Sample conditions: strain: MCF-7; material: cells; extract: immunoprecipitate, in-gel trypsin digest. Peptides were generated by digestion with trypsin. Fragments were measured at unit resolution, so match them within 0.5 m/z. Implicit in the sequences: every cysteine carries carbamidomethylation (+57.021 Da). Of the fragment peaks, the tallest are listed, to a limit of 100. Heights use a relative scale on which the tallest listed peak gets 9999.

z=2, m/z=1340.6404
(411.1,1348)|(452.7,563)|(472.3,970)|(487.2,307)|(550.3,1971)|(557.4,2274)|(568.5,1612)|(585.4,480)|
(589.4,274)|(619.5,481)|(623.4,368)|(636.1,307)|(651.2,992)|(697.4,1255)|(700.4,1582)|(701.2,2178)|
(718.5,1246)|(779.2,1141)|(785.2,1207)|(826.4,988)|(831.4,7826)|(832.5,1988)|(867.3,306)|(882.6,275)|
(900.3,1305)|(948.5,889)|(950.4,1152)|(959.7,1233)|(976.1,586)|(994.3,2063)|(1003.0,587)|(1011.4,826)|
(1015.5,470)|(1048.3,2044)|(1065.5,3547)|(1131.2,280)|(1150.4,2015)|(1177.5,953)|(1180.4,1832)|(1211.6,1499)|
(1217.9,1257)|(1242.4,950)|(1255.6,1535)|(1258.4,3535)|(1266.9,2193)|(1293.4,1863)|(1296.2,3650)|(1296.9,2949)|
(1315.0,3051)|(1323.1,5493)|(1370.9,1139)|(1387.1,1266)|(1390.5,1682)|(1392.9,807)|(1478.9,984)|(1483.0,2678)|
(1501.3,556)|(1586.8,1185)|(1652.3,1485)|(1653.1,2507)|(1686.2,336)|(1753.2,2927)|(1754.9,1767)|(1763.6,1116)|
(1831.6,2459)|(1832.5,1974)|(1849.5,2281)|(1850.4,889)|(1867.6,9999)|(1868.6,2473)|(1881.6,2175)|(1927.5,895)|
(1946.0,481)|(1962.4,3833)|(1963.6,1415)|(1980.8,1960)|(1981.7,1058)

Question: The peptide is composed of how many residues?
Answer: Number of residues: 23.

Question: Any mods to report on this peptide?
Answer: No, nothing to report.

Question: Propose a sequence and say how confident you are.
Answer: VQEDIDINTDDELDAYIEDLITK [0.99]

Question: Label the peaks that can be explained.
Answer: y16 (1867.6) | y7 (831.4) | y9 (1065.5) | b11 (1258.4) | y16 13C (1868.6) | b16-18 (1831.6) | b16 (1849.5) | y6-17 (701.2) | y8 (994.3) | y18(2+) or y9-17 (1048.3) | y7 13C (832.5) | b16-18 13C (1832.5) | y17 (1980.8) | y11 (1293.4) | y10 (1180.4) | b6 or y6-18 (700.4) | y6 (718.5) | a7 (785.2) | y17 13C (1981.7) | b16 13C (1850.4) | b9-17 (1011.4) | b5 (585.4) | y5 (589.4)

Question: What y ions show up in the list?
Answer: y5, y6, y7, y8, y9, y10, y11, y16 and y17.

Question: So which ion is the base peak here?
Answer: The peak at m/z 1867.6 belongs to y16, i.e. the last 16 residues (NTDDELDAYIEDLITK), charge 1+.